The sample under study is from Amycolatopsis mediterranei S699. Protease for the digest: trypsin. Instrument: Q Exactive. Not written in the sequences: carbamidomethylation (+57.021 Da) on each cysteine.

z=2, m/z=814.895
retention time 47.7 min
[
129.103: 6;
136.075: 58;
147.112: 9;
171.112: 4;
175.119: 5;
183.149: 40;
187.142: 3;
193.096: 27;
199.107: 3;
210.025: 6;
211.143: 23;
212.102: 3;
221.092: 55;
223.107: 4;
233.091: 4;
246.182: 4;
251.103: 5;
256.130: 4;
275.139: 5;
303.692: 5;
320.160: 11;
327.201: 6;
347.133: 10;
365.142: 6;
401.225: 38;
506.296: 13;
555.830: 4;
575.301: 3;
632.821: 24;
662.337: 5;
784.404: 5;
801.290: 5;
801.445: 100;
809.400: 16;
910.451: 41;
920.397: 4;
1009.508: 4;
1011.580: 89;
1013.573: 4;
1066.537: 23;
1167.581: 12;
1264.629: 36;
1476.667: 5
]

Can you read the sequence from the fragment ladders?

The neutral mass of the precursor (m/z 814.895, 2+) is 1627.775 Da.

Series: y; read from: C-terminus; start: water plus a proton (19.018):
y1 147.112: +128.094 = K
y2 246.182: +99.070 = V
y? 575.301: +329.119 = an unassigned stretch
y? 662.337: +87.036 = S
y? 809.400: +147.063 = F
y? 910.451: +101.051 = T
y? 1009.508: +99.057 = V
y? 1066.537: +57.029 = G
y? 1167.581: +101.044 = T
y? 1264.629: +97.048 = P
From the final y ion to the whole peptide (MH+): 364.15 = an unassigned stretch

Reading the b ions from the N-terminus, with a proton (1.007) as the start:
b2 251.103: +250.096 = a gap that may be S + Y (this step gives no order)
b3 365.142: +114.039 = N

Reading, N- to C-terminus: {250.096}NPTGVTFS{329.119}VK (unresolved stretches are given as masses).

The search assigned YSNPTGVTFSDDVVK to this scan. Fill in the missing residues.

The gap of 250.096 is YS, calculated 250.095.
The gap of 329.119 is DDV, calculated 329.122.
The whole peptide comes to 1627.773 Da, against 1627.775 measured.

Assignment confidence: 0.99
Interpreted peaks: y1-H2O = 129.10 | Y immonium = 136.08 | y1 = 147.11 | a2 = 223.11 | b2-H2O = 233.09 | y2 = 246.18 | b2 = 251.10 | internal PTG = 256.13 | b3-H2O = 347.13 | b3 = 365.14 | y5 = 575.30 | y12^2 = 632.82 | y6 = 662.34 | y7 = 809.40 | y8 = 910.45 | y9 = 1009.51 | y10 = 1066.54 | y11 = 1167.58 | y12 = 1264.63